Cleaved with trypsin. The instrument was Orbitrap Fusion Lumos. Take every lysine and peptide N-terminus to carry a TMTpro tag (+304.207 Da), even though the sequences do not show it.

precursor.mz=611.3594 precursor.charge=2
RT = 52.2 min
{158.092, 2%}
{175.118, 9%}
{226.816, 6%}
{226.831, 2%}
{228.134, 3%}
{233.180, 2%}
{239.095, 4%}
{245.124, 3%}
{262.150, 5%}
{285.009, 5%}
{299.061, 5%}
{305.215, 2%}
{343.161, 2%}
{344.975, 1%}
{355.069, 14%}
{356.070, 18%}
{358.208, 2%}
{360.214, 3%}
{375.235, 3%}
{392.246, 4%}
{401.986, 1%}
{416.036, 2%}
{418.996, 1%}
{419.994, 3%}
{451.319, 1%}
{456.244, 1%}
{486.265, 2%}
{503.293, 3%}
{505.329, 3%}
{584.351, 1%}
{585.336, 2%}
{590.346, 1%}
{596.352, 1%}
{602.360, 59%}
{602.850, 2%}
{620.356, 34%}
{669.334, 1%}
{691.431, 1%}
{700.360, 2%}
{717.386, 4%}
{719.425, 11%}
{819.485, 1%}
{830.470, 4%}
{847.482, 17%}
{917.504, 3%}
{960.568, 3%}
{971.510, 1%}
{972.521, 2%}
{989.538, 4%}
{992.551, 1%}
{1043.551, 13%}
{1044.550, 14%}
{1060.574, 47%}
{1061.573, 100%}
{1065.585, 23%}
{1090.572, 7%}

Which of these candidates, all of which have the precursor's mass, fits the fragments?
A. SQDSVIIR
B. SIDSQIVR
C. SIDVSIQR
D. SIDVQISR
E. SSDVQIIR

SIDVQISR (D). Matched b and y ion counts: 3 for A, 7 for B, 9 for C, 13 for D and 3 for E.

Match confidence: 99%
Explained peaks:
175.118: y1+
262.150: y2+
375.235: y3+
503.293: y4+
602.360: y5+
717.386: y6+
830.470: y7+
392.246: b1+
505.329: b2+
620.356: b3+
719.425: b4+
847.482: b5+
960.568: b6+
158.092: y1-NH3+
245.124: y2-NH3+
358.208: y3-NH3+
486.265: y4-NH3+
584.351: y5-H2O+
585.336: y5-NH3+
700.360: y6-NH3+
691.431: a4+
819.485: a5+
602.850: prec-NH3++
343.161: internal DVQ
456.244: internal IDVQ
305.215: whole tag